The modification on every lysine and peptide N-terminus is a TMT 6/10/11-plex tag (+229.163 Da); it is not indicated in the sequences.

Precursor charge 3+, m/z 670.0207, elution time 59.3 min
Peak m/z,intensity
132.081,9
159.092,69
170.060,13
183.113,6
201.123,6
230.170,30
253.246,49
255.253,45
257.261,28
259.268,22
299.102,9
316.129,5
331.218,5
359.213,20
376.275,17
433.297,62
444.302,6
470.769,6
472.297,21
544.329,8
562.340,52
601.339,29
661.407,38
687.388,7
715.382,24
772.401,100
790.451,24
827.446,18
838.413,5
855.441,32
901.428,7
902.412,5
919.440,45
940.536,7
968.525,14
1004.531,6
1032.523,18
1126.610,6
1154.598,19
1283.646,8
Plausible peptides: {"EIENGM(+15.99)LWEVEGK": "99%"}
Elemental formula: C83[13C]8H144N18[15N]2O28S
Share of listed intensity explained: 75%
Observed mass: 2007.040 Da
Identified fragments: Imm-W 159.09 | cleaved tag 230.17 | int. WE 316.13 | a1 331.22 | b1 359.21 | y1 376.28 | y2 433.30 | a2 444.30 | b2 472.30 | y3-H2O 544.33 | y3 562.34 | b3 601.34 | y4 661.41 | a4 687.39 | b4 715.38 | b5 772.40 | y5 790.45 | b6-CH4SO 855.44 | b6-H2O 901.43 | b6-NH3 902.41 | b6 919.44 | b7-CH4SO 968.53 | prec 2+ 1004.53 | b7 1032.52 | b8-CH4SO 1154.60 | b9-CH4SO 1283.65

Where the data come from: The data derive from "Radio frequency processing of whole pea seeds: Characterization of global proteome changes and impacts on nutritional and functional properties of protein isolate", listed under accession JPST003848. The biological material was derived from Lathyrus oleraceus subsp. oleraceus. Experimental condition: material: seed protein isolate. Proteins were proteolysed with trypsin. MS/MS acquired on Q Exactive.